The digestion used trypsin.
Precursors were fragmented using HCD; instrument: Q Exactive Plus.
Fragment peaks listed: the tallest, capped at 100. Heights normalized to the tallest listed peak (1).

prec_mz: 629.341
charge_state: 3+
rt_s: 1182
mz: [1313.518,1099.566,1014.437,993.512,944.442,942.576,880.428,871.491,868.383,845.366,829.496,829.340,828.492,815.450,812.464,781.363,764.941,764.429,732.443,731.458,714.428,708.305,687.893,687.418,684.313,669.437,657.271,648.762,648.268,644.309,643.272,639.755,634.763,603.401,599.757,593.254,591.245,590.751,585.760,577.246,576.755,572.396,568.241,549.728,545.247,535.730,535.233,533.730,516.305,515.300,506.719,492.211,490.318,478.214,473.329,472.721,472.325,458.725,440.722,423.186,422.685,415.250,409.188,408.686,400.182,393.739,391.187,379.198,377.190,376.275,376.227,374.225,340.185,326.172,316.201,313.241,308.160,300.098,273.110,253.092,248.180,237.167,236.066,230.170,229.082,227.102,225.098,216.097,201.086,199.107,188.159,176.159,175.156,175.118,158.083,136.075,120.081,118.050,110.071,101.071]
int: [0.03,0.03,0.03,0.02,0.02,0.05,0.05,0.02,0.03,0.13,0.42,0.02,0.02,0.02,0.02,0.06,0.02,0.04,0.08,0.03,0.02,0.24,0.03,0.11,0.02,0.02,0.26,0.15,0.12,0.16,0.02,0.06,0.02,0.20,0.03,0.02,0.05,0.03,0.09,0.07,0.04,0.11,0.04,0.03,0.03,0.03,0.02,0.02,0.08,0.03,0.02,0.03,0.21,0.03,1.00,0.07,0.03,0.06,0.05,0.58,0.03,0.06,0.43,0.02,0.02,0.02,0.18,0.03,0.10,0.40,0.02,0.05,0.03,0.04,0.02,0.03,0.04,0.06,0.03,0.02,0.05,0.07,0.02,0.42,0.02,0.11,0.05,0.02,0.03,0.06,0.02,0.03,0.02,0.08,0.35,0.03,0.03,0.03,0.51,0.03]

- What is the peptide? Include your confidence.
  [+229.1629]-M[+15.9949]SEDHVLPELNK[+229.1629]
Probability correct: 99%

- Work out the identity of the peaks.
  376.275 is y1, 490.318 is y2, 603.401 is y3, 732.443 is y4, 829.496 is y5, 415.250 is y5²⁺, 942.576 is y6, 708.305 is b4, 845.366 is b5, 423.186 is b5²⁺, 472.721 is b6²⁺, 714.428 is y4-H2O, 812.464 is y5-NH3, 644.309 is b4-CH4SO, 781.363 is b5-CH4SO, 880.428 is b6-CH4SO, 993.512 is b7-CH4SO, 340.185 is internal LPE, 110.071 is H immonium, 230.170 is cleaved tag

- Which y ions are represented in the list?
  y1, y2, y3, y4, y5 and y6.